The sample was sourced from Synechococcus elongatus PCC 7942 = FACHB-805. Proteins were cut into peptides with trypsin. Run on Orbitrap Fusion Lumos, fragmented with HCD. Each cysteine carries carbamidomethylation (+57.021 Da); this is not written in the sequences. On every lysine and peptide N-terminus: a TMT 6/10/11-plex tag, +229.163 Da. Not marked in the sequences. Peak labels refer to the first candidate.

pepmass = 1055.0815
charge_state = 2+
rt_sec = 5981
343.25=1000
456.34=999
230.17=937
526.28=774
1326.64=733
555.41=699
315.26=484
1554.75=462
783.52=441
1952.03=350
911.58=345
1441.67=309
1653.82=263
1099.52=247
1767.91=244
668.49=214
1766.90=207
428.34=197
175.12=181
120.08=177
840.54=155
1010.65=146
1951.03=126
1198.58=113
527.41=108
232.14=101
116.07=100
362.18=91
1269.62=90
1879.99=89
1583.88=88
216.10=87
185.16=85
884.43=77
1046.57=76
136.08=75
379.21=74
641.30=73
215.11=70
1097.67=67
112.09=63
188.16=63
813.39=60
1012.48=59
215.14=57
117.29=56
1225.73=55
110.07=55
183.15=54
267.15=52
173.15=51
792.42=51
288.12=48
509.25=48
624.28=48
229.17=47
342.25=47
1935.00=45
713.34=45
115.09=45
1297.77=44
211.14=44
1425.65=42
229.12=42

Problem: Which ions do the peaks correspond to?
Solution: 112.09 imm R-NH3, 120.08 imm F, 175.12 y1, 215.11 y2-NH3, 216.10 SQ internal, 229.12 LN(+0.98) internal, 230.17 intact tag, 232.14 y2, 288.12 TAD internal, 315.26 a1, 343.25 b1, 362.18 y3-NH3, 379.21 y3, 428.34 a2, 456.34 b2, 509.25 y4-NH3, 526.28 y4, 527.41 a3, 555.41 b3, 624.28 y5-NH3, 641.30 y5, 668.49 b4, 783.52 b5, 813.39 y7, 840.54 b6, 884.43 y8, 911.58 b7, 1010.65 b8, 1012.48 y9, 1046.57 precursor-NH3^2, 1097.67 b9, 1099.52 y10, 1198.58 y11, 1225.73 b10, 1269.62 y12, 1326.64 y13, 1441.67 y14, 1554.75 y15, 1583.88 b14, 1653.82 y16, 1766.90 y17, 1767.91 y17 13C

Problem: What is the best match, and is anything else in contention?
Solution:
#1 LLVLN(+0.98)GAVSQATADFFGR - almost certain, 99%